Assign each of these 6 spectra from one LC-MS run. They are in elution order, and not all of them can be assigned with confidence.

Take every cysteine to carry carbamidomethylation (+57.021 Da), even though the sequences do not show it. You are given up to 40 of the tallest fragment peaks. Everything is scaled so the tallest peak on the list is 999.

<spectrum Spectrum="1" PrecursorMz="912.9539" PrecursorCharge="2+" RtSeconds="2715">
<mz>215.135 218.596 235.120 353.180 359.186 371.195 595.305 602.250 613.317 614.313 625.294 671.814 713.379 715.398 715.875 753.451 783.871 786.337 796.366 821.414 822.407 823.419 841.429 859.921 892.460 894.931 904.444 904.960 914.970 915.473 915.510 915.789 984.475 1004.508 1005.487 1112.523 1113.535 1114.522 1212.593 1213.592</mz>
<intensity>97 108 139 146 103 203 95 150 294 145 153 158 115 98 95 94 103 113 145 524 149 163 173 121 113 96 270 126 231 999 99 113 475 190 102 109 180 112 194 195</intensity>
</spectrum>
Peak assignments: 359.186 = y3, 625.294 = y5, 821.414 = y7, 984.475 = y8, 1113.535 = y9, 1212.593 = y10, 371.195 = b3, 613.317 = b5, 841.429 = b7, 1004.508 = b8, 353.180 = b3-H2O, 595.305 = b5-H2O, 823.419 = b7-H2O, 904.444 = p-NH3++, 235.120 = HP internal, 1213.592 = y10 M+1
Call: ELQELVQ[+0.9840]YPVEHPDK - 95%

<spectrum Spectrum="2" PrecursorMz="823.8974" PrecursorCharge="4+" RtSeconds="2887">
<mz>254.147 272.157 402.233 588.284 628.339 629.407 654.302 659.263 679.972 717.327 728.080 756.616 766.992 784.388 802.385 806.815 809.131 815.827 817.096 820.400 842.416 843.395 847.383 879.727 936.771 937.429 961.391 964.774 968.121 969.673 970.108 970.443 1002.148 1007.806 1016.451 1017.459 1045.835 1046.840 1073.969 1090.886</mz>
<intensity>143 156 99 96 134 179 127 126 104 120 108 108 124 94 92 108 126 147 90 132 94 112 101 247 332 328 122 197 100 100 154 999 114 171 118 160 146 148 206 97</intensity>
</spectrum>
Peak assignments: 1016.451 = y17++, 1073.969 = y18++, 847.383 = y21+++, 879.727 = y22+++, 970.108 = y25+++, 1007.806 = y26+++, 272.157 = b3, 254.147 = b3-H2O
Call: ASLLTGLPQHQN[+0.9840]GMYGLHQDVHHFNSFDK - 45% / ASLLTGLPQHQNGMYGLHQDVHHFNSFDK as its M+1 isotope - 5% / something unlisted - 50%

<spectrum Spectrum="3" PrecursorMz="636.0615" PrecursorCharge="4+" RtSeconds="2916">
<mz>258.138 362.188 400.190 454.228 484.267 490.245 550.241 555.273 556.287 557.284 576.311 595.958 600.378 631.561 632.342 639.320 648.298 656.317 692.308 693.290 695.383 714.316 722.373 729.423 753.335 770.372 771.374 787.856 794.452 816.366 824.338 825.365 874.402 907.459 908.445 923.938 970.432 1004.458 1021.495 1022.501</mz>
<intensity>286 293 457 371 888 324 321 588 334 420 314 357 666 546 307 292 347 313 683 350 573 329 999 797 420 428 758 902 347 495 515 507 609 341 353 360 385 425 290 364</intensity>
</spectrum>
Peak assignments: 600.378 = y5, 729.423 = y6, 484.267 = y8++, 550.241 = y15+++, 874.402 = y16++, 923.938 = y17++, 400.190 = b3, 695.383 = b6, 794.452 = b7, 787.856 = b15++, 714.316 = b20+++, 631.561 = p-H2O++++
Call: YHVPVVVVPEGSASDTHEQAILR with a calcium ion in place of two protons (+37.947 Da); the site is not settled - 40% / something unlisted - 60%

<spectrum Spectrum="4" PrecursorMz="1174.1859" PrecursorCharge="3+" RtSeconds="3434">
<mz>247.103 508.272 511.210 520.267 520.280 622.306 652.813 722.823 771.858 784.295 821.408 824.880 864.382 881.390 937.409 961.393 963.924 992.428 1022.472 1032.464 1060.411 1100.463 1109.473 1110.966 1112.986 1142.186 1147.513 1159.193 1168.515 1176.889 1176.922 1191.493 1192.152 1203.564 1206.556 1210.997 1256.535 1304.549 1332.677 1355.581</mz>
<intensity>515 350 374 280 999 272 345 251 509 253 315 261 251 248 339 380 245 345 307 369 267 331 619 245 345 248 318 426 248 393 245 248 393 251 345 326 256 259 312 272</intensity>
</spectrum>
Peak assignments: no assignments
Call: not identified

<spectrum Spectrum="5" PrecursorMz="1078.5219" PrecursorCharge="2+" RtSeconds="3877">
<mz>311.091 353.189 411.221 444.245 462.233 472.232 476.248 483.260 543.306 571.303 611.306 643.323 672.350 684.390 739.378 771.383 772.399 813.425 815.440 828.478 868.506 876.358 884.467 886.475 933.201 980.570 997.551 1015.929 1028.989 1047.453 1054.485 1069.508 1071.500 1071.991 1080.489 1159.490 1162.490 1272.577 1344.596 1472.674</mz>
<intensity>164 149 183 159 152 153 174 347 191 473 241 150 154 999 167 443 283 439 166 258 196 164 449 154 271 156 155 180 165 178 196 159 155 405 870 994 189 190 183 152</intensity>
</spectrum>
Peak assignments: 411.221 = y3, 611.306 = y5, 1159.490 = y10, 1272.577 = y11, 1472.674 = y13, 1028.989 = y18++, 571.303 = b5, 684.390 = b6, 813.425 = b7, 884.467 = b8, 997.551 = b9, 1069.508 = p-H2O++
Call: VTEQLIEAINN[+0.9840]GDFEAYTK - 65% / VTEQLIEAIN[+0.9840]NGDFEAYTK - 15% / something unlisted - 20%

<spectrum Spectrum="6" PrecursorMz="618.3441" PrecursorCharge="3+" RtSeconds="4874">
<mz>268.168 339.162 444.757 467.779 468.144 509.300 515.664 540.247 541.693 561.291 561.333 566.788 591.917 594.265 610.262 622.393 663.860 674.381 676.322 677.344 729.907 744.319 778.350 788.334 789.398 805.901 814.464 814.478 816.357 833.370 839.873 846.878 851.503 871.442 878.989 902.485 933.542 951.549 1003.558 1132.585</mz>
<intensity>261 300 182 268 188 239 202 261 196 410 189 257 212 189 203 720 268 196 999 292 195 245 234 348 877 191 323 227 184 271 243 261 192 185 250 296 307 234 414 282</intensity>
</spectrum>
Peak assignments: 561.291 = y4, 676.322 = y5, 789.398 = y6, 902.485 = y7, 1003.558 = y8, 1132.585 = y9, 566.788 = y9++, 814.464 = y14++, 509.300 = b6, 622.393 = b7, 951.549 = b10, 663.860 = y11-H2O++, 933.542 = b10-H2O
Call: PGAGLLLVETLLDEEKR - 99%

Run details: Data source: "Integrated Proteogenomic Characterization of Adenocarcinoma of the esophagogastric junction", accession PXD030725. Sample species: Homo sapiens. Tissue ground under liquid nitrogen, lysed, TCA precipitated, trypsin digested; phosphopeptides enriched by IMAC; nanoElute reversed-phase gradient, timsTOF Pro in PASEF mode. Proteolytic enzyme: trypsin.